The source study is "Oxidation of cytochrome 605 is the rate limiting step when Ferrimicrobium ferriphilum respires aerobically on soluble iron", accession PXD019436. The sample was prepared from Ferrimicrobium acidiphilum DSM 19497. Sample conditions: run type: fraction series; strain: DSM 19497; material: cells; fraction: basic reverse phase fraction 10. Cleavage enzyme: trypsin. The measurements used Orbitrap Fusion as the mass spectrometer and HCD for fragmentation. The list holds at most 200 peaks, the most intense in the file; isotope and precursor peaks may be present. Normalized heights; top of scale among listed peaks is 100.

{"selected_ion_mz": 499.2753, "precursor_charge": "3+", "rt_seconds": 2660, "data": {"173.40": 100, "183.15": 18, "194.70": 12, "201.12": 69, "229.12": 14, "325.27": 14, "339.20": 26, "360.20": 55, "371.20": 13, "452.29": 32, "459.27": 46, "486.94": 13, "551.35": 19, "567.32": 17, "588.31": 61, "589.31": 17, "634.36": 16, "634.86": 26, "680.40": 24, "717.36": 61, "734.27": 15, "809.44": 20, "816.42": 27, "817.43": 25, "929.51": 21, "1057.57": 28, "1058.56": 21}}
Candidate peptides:
#1 N[+0.9840]LPIGAIVEEVANR, probability 0.95
Calculated monoisotopic mass: 1494.8042 Da
Cleavages seen: 8 of 13
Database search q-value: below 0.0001
Protein: DNA-directed RNA polymerase subunit beta' (rpoC, A0A0D8FX28)
Taxon: Ferrimicrobium acidiphilum
Observed mass: 1494.804 Da
Ion assignments: 201.12 is a2, 229.12 is b2, 339.20 is internal PIGA, 360.20 is y3, 452.29 is internal PIGAI, 459.27 is y4, 567.32 is b6, 588.31 is y5, 589.31 is y5 iso1, 634.36 is y12++, 680.40 is b7, 717.36 is y6, 816.42 is y7, 817.43 is y7 iso1, 929.51 is y8, 1057.57 is y10